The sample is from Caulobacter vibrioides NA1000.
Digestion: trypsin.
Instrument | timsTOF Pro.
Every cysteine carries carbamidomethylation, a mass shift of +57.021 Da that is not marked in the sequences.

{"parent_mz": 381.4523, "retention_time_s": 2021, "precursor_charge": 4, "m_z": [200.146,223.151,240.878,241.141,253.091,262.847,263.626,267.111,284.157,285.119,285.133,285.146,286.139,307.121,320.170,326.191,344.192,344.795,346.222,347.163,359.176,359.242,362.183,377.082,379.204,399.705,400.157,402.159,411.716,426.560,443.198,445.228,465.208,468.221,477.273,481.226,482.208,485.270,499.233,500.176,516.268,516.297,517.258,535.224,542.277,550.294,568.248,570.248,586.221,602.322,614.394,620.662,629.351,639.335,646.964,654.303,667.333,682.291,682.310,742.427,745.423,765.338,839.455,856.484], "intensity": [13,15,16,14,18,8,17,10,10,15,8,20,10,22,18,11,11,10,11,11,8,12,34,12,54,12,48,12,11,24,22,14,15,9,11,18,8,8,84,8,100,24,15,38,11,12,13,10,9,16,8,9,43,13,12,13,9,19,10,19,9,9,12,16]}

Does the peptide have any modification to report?
Nope.

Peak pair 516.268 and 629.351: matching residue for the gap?
Difference 113.083, in line with leucine or isoleucine (L/I) (residue mass 113.084).

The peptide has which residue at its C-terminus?
R, arginine.

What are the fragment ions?
379.204 is y3 +FGR, 516.268 is y4 +H, 629.351 is y5 +L, 742.427 is y6 +I, 856.484 is y7 +N, 477.273 is y8++ +P, 499.233 is b4, 362.183 is y3-NH3, 839.455 is y7-NH3, 481.226 is b4-H2O

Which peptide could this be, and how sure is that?
VFHDAPNILHFGR (confidence 99%)

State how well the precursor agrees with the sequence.
Referenced to the computed m/z of 381.4533, the error is -2.6 ppm.

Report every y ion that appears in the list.
y3, y4, y5, y6, y7 and y8.

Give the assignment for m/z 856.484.
The annotation at m/z 856.484 is y7, which stands for the last 7 residues (NILHFGR), charge 1+.